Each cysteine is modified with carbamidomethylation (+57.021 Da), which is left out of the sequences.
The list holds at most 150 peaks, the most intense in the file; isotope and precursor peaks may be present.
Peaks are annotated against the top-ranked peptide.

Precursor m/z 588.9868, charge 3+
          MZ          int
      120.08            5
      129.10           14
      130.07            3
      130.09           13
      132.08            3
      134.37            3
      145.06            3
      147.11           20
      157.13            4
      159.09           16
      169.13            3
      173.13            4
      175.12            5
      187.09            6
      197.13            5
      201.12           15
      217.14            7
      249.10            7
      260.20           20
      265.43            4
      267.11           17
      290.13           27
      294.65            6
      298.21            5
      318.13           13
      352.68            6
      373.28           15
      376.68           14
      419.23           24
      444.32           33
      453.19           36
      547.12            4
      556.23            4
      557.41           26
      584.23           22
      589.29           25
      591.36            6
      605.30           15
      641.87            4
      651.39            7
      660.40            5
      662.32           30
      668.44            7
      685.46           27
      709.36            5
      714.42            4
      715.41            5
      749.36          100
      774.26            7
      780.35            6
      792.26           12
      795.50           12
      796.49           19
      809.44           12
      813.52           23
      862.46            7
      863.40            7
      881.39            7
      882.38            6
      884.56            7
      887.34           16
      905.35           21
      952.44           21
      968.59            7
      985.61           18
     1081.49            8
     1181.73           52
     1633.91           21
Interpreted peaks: 147.11 = y1 | 260.20 = y2 | 373.28 = y3 | 444.32 = y4 | 557.41 = y5 | 685.46 = y6 | 813.52 = y7 | 884.56 = y8 | 985.61 = y9 | 1181.73 = y11 | 591.36 = y11 2+ | 1633.91 = y14 | 318.13 = b2 | 584.23 = b4 | 780.35 = b6 | 881.39 = b7 | 952.44 = b8 | 129.10 = y1-H2O | 130.09 = y1-NH3 | 668.44 = y6-NH3 | 796.49 = y7-NH3 | 968.59 = y9-NH3 | 651.39 = y12-NH3 2+ | 715.41 = y13-H2O 2+ | 863.40 = b7-H2O | 290.13 = a2 | 556.23 = a4 | 169.13 = int. PV-CO | 173.13 = int. VT-CO | 197.13 = int. PV | 201.12 = int. VT | 249.10 = int. EH-H2O | 267.11 = int. EH | 298.21 = int. IAL | 453.19 = int. WEH | 159.09 = W immonium
Top candidate: MWEHPVTAQQIALLK
Est. probability: 99%
Formula: C81H129N21O21S; Calculated mass: 1763.9393 Da; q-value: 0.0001; Measured neutral mass: 1763.939 Da

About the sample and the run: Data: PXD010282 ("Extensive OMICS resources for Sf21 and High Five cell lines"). Species in the dataset: Spodoptera frugiperda and Trichoplusia ni. Recorded for this sample: strain: High Five; material: cells; extract: tryptic peptides, high pH reversed-phase prefractionated; method: MaxQuant Andromeda peak list, HCD FTMS. The digesting enzyme was trypsin. Fragment peaks have been charge-reduced to 1+ wherever their charge could be determined.